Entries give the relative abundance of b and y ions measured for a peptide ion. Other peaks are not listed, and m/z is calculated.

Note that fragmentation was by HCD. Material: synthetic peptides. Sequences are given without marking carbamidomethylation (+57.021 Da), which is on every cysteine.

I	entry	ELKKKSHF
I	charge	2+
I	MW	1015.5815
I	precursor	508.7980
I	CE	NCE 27
m/z	Abundance	ion
426.26	999	b7^2
444.28	500	y7^2
387.73	350	y6^2
646.37	340	y5
390.18	190	y3
518.27	190	y4
303.15	160	y2
774.46	160	y6
166.09	140	y1
851.51	90	b7

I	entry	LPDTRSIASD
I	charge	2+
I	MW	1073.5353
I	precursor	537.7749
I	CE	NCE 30
m/z	Abundance	ion
481.23	999	y9^2
961.46	270	y9
221.08	260	y2
864.41	240	y8
749.38	110	y7
854.47	110	b8
134.04	70	y1
211.14	60	b2
670.35	60	b6
783.44	60	b7
292.11	50	y3
335.68	50	b6^2
427.74	40	b8^2
392.22	30	b7^2
326.17	20	b3
471.26	20	b9^2
648.33	20	y6
941.51	20	b9

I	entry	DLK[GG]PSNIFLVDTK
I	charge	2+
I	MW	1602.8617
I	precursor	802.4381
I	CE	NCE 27
m/z	Abundance	ion
1133.62	999	y10
471.26	849	b3
688.38	340	y11^2
248.16	60	y2
363.19	60	y3
722.41	50	y6
462.26	40	y4
575.34	30	y5
1036.57	30	y9
744.92	20	y12^2
835.49	20	y7
1241.69	20	b10
229.12	10	b2
567.31	10	y10^2
655.34	10	b5
882.47	10	b7
949.54	10	y8
1375.76	10	y11

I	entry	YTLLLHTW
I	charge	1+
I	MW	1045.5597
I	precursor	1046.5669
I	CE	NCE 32
m/z	Abundance	ion
443.20	999	y3
741.43	500	b6
491.29	480	b4
378.20	430	b3
842.48	300	b7
306.14	240	y2
604.37	200	b5
556.29	170	y4
669.37	130	y5
265.12	90	b2